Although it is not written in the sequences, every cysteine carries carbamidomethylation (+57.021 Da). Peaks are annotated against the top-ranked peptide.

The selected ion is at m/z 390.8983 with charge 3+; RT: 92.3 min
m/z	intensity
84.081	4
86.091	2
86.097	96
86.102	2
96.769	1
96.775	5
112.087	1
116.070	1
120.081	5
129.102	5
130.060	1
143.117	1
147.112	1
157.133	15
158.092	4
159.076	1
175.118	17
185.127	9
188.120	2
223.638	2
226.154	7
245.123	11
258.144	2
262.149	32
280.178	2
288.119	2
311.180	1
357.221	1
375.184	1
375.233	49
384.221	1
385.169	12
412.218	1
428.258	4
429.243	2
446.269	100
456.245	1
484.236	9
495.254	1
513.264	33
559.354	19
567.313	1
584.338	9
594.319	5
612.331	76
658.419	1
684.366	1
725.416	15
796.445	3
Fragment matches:
84.08  K-NH3 immonium
86.10  L/I immonium
112.09  R-NH3 immonium
157.13  int LA-CO
158.09  y1-NH3
159.08  int TG
175.12  y1
185.13  int LA
188.12  y3^2
223.64  y4^2
226.15  b2
245.12  y2-NH3
262.15  y2
280.18  y5^2
288.12  int TGE
357.22  y3-H2O
375.23  y3
384.22  b4
385.17  int PTGE
428.26  y4-H2O
429.24  y4-NH3
446.27  y4
484.24  int PTGEV
495.25  b5-H2O
513.26  b5
559.35  y5
584.34  a6
594.32  b6-H2O
612.33  b6
658.42  y6
725.42  b7
796.45  b8
Top candidate: KPTGEVLAISR, very strong, 99%
Precursor error: -3.2 ppm; Matched intensity: 94%

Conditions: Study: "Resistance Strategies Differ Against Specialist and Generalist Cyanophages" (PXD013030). Sample details: organism: Synechococcus; treatment: cyanophage infection. The protease here was trypsin. The peptide ions were fragmented by HCD; the mass spectrometer was Q Exactive.